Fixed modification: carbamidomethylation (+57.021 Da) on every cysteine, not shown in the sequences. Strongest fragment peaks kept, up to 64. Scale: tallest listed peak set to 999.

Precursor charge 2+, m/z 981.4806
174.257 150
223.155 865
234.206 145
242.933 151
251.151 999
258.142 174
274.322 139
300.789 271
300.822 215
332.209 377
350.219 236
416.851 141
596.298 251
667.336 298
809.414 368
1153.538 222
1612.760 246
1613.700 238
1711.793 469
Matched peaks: b2 251.15, a2 223.16, y18 1711.79, b3-H2O 332.21, y8 809.41, y6 667.34, y5 596.30, y17 1612.76, b3 350.22, b12 1153.54, y2-NH3 258.14
Proposed sequence: HLVCSSGGNAGIAAAYSAQK
Chance of being right: 0.90
PTMs: only the fixed ones
Formula: C82H132N26O28S
Theoretical neutral mass: 1960.9425 Da
Matched intensity: 76%
Precursor neutral mass: 1960.947 Da
Order not shown by the fragments: H1-L2, C4-I12, Y16-K20

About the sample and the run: The sample material stems from Rattus norvegicus. The study asks how long-term dietary disulfiram changes the liver proteome in relation to its anti-obesity effects. Male Sprague-Dawley rats were fed standard diet alone or supplemented with a low or high dose of disulfiram for 12 weeks (8 per group). Livers were analysed by label-free proteomics. The sample: strain: Sprague-Dawley; material: liver; treatment: none (standard diet alone); dose: 0 mg/kg body weight; medium: standard diet; time: 12 weeks. Proteins were proteolysed with trypsin. Fragmentation by HCD; spectra measured on Q Exactive.